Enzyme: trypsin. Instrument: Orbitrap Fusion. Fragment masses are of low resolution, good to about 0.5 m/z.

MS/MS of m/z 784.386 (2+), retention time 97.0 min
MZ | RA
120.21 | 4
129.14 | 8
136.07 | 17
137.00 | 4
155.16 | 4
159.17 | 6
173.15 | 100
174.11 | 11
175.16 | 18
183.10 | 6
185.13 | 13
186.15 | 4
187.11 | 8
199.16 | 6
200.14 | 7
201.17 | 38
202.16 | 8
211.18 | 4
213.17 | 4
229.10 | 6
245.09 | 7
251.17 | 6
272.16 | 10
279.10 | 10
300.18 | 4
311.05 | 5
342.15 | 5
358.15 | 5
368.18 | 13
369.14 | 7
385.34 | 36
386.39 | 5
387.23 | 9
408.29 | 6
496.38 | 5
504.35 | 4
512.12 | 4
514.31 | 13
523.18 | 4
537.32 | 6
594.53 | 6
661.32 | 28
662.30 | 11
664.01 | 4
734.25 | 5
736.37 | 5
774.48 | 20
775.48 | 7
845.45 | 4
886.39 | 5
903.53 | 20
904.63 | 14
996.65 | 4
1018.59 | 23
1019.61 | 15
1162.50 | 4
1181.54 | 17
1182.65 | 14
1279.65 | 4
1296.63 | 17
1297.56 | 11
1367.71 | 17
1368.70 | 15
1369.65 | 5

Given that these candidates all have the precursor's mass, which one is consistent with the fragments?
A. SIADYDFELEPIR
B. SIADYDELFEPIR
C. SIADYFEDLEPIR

B, that is, SIADYDELFEPIR.

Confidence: 0.99
Peak identities: 175.16 (y1); 385.34 (y3); 514.31 (y4); 661.32 (y5); 774.48 (y6); 903.53 (y7); 1018.59 (y8); 1181.54 (y9); 1296.63 (y10); 1367.71 (y11); 201.17 (b2); 272.16 (b3); 387.23 (b4); 368.18 (y3-NH3); 496.38 (y4-H2O); 1279.65 (y10-NH3); 183.10 (b2-H2O); 173.15 (a2); 120.21 (F immonium); 136.07 (Y immonium); 386.39 (y3 isotope); 662.30 (y5 isotope); 904.63 (y7 isotope); 1019.61 (y8 isotope); 1182.65 (y9 isotope); 1297.56 (y10 isotope); 1368.70 (y11 isotope)